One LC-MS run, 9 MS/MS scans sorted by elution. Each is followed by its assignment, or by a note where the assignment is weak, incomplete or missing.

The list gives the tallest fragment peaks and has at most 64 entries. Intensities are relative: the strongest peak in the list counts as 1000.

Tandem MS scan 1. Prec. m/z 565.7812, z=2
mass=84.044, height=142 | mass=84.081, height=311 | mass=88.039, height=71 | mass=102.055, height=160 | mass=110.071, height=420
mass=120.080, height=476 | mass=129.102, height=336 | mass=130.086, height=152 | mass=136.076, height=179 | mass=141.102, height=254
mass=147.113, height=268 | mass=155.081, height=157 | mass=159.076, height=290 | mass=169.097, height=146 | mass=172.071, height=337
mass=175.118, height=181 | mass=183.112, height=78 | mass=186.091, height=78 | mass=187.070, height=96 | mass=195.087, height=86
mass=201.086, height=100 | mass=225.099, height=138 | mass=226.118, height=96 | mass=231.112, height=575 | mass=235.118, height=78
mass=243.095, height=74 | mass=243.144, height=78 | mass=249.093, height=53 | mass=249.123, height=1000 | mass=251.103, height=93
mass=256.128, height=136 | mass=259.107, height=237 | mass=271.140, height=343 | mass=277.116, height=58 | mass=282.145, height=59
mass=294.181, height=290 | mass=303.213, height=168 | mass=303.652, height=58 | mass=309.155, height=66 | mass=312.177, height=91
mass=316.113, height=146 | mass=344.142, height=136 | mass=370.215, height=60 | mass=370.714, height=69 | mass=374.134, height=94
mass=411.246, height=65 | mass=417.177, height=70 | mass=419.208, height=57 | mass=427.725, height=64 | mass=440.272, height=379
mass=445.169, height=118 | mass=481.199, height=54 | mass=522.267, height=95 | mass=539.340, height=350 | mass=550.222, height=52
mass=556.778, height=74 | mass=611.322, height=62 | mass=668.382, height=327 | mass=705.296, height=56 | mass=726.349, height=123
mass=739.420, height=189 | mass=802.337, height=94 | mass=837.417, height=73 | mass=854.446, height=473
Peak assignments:
m/z 147.113: y1+
m/z 303.213: y2+
m/z 440.272: y3+
m/z 539.340: y4+
m/z 668.382: y5+
m/z 739.420: y6+
m/z 370.215: y6++
m/z 854.446: y7+
m/z 427.725: y7++
m/z 277.116: b2+
m/z 129.102: y1-H2O+
m/z 130.086: y1-NH3+
m/z 837.417: y7-NH3+
m/z 259.107: b2-H2O+
m/z 374.134: b3-H2O+
m/z 445.169: b4-H2O+
m/z 102.055: a1+
m/z 249.123: a2+
m/z 556.778: prec-H2O++
m/z 159.076: int(N(deam)A-CO)
m/z 187.070: int(N(deam)A)
m/z 201.086: int(AE)
m/z 316.113: int(N(deam)AE)
m/z 84.044: imm E-H2O
m/z 84.081: imm K-NH3
m/z 110.071: imm H
m/z 120.080: imm F
ID: EFN(deam)AEVHRK
Certainty: 0.99
Close rivals: nothing close
Theoretical neutral mass: 1129.5516 Da
Organism: Homo sapiens

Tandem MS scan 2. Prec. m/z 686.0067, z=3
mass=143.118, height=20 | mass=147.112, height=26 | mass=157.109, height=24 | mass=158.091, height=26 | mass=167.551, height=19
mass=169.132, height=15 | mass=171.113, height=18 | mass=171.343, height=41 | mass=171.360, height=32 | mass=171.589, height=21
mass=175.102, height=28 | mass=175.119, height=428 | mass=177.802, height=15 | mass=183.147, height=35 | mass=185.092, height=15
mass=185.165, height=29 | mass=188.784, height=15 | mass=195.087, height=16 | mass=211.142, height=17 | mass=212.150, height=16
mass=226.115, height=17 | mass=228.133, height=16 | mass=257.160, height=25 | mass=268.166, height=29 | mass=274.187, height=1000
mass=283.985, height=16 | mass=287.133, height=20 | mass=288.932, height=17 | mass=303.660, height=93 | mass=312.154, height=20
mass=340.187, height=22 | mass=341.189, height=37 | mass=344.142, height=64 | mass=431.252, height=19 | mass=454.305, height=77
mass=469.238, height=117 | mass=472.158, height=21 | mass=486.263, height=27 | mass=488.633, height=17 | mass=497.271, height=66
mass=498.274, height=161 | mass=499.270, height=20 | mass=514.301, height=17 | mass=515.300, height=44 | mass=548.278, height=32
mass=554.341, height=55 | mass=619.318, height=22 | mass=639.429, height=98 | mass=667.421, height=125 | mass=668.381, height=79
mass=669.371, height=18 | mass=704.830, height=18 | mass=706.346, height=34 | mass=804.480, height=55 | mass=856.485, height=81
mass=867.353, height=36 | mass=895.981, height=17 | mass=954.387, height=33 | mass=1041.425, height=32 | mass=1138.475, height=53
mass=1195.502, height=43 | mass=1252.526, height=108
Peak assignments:
m/z 175.119: y1+
m/z 867.353: y8+
m/z 954.387: y9+
m/z 1041.425: y10+
m/z 1138.475: y11+
m/z 1195.502: y12+
m/z 1252.526: y13+
m/z 554.341: b5+
m/z 667.421: b6+
m/z 804.480: b7+
m/z 431.252: b8++
m/z 157.109: y1-H2O+
m/z 158.091: y1-NH3+
m/z 639.429: a6+
ID: RVLGQLHGGPSSC(cam)SATGTN(deam)R
Certainty: 0.40
Close rivals: nothing close

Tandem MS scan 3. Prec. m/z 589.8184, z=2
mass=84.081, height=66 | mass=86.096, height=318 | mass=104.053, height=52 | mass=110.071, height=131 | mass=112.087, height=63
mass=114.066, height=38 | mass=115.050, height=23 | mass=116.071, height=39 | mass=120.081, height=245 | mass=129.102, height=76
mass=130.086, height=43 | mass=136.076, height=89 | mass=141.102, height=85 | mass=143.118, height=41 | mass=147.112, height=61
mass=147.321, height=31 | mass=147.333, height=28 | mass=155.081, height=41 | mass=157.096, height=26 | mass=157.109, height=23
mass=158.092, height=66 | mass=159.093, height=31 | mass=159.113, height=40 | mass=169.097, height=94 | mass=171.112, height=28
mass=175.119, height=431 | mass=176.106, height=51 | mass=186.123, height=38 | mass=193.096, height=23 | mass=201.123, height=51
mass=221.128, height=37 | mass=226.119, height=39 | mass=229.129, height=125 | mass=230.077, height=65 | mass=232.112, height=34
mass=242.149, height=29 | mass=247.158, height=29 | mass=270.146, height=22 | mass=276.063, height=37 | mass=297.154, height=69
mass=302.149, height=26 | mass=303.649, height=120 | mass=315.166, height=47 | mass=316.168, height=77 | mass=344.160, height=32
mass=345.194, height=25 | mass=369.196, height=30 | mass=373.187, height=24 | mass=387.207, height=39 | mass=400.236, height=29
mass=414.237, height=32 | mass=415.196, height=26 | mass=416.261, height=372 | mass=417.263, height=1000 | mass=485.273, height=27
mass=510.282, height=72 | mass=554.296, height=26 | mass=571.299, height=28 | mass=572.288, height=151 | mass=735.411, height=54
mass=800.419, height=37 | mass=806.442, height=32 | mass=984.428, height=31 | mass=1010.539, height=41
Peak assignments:
m/z 147.112: y1+
m/z 414.237: y4+
m/z 485.273: y5+
m/z 735.411: y7+
m/z 806.442: y8+
m/z 1010.539: y10+
m/z 554.296: y11++
m/z 169.097: b2+
m/z 226.119: b3+
m/z 373.187: b4+
m/z 129.102: y1-H2O+
m/z 130.086: y1-NH3+
m/z 141.102: a2+
m/z 345.194: a4+
m/z 242.149: int(LAG)
m/z 302.149: int(PGF)
m/z 84.081: imm K-NH3
m/z 86.096: imm L/I
m/z 110.071: imm H
m/z 120.081: imm F
ID: APGFAHLAGLD(-h2o)K
Certainty: 0.70
Close rivals: nothing close

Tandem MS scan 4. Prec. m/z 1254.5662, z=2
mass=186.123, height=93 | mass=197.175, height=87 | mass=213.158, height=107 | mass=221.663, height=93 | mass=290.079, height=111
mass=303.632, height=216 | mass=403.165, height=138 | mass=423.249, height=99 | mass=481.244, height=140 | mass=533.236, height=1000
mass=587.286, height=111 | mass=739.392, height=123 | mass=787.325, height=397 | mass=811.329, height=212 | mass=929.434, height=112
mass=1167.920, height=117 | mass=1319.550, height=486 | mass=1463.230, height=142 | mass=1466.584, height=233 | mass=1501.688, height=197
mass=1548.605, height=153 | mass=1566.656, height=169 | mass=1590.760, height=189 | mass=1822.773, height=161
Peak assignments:
m/z 533.236: y4+
m/z 811.329: y6+
m/z 1319.550: y12+
m/z 1466.584: y13+
m/z 1822.773: y17+
m/z 213.158: b2+
m/z 290.079: int(EC(cam))
m/z 403.165: int(LEC(cam))
ID: VLEC(cam)LASGIVM(ox)PD(-h2o)GSGIYDPC(cam)EK
Certainty: 0.30
Close rivals: VLEC(cam)LASGIVM(ox)PDGS(-h2o)GIYDPC(cam)EK, 0.05

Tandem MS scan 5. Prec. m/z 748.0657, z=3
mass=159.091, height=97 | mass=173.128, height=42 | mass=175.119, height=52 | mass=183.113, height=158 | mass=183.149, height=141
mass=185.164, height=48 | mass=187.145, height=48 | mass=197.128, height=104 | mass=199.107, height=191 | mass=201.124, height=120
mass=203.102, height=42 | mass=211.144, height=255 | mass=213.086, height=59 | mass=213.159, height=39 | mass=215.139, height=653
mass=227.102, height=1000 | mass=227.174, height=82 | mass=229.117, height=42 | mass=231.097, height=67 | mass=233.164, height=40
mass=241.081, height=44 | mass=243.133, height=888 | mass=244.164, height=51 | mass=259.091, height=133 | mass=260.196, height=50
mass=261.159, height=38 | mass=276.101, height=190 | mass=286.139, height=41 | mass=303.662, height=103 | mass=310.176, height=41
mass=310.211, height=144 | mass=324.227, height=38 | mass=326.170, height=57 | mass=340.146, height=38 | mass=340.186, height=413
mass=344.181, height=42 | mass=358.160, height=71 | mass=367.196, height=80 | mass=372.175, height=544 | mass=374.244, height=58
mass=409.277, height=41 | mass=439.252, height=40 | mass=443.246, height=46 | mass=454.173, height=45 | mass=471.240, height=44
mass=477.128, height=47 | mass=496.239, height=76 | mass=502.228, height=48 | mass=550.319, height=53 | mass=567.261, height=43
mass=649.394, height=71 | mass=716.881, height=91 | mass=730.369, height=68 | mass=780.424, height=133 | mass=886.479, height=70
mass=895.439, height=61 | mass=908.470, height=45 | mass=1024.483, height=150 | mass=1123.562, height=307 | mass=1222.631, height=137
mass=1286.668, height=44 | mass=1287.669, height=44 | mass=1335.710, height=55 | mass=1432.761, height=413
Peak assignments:
m/z 310.176: y2+
m/z 367.196: y3+
m/z 496.239: y4+
m/z 780.424: y6+
m/z 895.439: y7+
m/z 1024.483: y8+
m/z 1123.562: y9+
m/z 1222.631: y10+
m/z 1335.710: y11+
m/z 1432.761: y12+
m/z 716.881: y12++
m/z 886.479: y15++
m/z 243.133: b2+
m/z 372.175: b3+
m/z 471.240: b4+
m/z 215.139: a2+
m/z 344.181: a3+
m/z 443.246: a4+
m/z 183.149: int(LP-CO)
m/z 185.164: int(LV-CO)
m/z 197.128: int(VP)
m/z 199.107: int(PE-CO)
m/z 201.124: int(EV-CO)
m/z 211.144: int(LP)
m/z 213.159: int(LV)
m/z 227.102: int(PE)
m/z 229.117: int(EV)
m/z 231.097: int(EE-CO)
m/z 241.081: int(EE-H2O)
m/z 259.091: int(EE)
m/z 286.139: int(VEG)
m/z 310.211: int(PLV)
m/z 324.227: int(LPL)
m/z 326.170: int(EVP)
m/z 340.146: int(EEV-H2O)
m/z 340.186: int(PEL)
m/z 358.160: int(EEV)
m/z 409.277: int(PLVV)
m/z 439.252: int(VPEL)
m/z 550.319: int(PELPL)
m/z 649.394: int(PELPLV)
ID: IEEVPELPLVVEDK(cam)VEGYK
Certainty: 0.75
Close rivals: nothing close

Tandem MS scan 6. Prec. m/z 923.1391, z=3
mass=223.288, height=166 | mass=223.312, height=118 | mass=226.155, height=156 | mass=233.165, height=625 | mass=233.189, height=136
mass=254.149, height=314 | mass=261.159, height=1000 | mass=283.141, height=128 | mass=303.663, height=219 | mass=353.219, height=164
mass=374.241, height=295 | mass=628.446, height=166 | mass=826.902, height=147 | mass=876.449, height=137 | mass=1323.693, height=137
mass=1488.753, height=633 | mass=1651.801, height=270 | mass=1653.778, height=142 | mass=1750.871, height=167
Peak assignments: none made
ID: unassigned

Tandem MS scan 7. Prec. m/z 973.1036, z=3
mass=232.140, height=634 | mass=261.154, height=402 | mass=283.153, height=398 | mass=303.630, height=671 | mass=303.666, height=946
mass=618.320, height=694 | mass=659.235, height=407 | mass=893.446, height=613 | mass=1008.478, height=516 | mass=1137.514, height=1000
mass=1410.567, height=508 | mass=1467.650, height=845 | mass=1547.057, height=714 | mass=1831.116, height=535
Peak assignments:
m/z 232.140: y2+
m/z 618.320: y6+
m/z 893.446: y8+
m/z 1008.478: y9+
m/z 1137.514: y10+
m/z 1467.650: y13+
ID: TTGHFLC(cam)MTSLAEGSWEDFQASVEGR as its M+1 isotope
Certainty: 0.60
Close rivals: nothing close

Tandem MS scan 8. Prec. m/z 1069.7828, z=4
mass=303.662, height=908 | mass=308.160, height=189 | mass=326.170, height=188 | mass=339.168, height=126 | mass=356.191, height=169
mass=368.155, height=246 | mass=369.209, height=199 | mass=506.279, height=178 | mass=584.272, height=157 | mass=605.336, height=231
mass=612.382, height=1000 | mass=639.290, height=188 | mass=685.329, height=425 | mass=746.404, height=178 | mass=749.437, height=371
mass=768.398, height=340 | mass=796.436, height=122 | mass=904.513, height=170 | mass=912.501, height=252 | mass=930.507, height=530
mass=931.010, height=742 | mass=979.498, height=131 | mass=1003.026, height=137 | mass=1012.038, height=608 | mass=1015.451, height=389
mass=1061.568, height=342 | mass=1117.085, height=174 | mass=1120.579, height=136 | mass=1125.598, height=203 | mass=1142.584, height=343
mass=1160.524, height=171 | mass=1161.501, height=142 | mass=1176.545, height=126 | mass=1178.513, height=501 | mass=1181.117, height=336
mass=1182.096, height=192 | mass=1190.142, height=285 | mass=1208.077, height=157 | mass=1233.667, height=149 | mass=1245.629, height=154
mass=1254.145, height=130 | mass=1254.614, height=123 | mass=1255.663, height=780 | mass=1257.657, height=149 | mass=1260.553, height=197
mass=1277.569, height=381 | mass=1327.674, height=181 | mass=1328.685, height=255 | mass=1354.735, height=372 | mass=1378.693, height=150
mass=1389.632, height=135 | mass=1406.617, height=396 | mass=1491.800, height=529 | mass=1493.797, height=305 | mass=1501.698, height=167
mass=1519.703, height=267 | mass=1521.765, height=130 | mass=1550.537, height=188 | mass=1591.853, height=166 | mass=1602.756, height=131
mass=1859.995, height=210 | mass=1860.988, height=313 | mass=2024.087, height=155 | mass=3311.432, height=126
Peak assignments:
m/z 612.382: y6+
m/z 749.437: y7+
m/z 912.501: y8+
m/z 1142.584: y10+
m/z 1255.663: y11+
m/z 1354.735: y12+
m/z 1491.800: y13+
m/z 746.404: y13++
m/z 1859.995: y17+
m/z 930.507: y17++
m/z 1012.038: y18++
m/z 1061.568: y19++
m/z 1125.598: y20++
m/z 1254.145: y22++
m/z 1327.674: y23++
m/z 685.329: b6+
m/z 1015.451: b9+
m/z 1178.513: b10+
m/z 1277.569: b11+
m/z 1406.617: b12+
m/z 1519.703: b13+
m/z 1003.026: y18-H2O++
m/z 1117.085: y20-NH3++
m/z 1181.117: y21-NH3++
m/z 1245.629: y22-NH3++
m/z 1260.553: b11-NH3+
m/z 1501.698: b13-H2O+
m/z 1602.756: b14-H2O+
m/z 356.191: int(QQV)
m/z 369.209: int(PTAV)
m/z 605.336: int(PTAVHV)
m/z 931.010: y17++ isotope
m/z 1860.988: y17+ isotope
ID: TPPNFQSQDYVELTFEQQVYPTAVHVLETYHPGAVIR as its M+2 isotope
Certainty: 0.98
Close rivals: nothing close
Theoretical neutral mass: 4273.1120 Da
Organism: Homo sapiens

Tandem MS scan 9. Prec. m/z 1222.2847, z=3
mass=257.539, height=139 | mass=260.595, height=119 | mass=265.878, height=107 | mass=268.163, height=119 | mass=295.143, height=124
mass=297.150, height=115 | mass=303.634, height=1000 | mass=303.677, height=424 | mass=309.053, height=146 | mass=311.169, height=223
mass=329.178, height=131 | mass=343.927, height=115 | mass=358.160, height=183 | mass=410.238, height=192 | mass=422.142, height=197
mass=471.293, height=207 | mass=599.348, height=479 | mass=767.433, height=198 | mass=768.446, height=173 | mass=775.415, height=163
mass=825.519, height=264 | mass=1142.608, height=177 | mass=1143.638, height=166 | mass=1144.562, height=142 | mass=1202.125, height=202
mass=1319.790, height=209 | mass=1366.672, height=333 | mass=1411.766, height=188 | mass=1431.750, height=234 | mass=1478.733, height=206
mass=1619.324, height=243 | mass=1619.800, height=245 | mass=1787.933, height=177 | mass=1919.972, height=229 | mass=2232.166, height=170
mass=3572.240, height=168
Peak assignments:
m/z 767.433: y6+
m/z 1142.608: y9+
m/z 1202.125: y21++
m/z 1366.672: y24++
m/z 1619.324: y28++
m/z 329.178: b4+
m/z 311.169: b4-H2O+
m/z 410.238: b5-H2O+
ID: GIGTVTFEQSIEAVQAISMFN(deam)GQLLFDRPMHVK
Certainty: 0.35
Close rivals: GIGTVTFEQSIEAVQ(deam)AISMFNGQLLFDRPMHVK, 0.15

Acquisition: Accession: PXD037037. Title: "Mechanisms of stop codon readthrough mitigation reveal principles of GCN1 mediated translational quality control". Species in the dataset: Caenorhabditis elegans and Homo sapiens. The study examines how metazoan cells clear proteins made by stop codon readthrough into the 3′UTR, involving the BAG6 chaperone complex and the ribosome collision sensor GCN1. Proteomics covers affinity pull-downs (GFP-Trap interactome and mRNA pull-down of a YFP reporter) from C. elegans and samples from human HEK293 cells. Digestion: trypsin. Note that the data were acquired on Q Exactive HF with HCD fragmentation.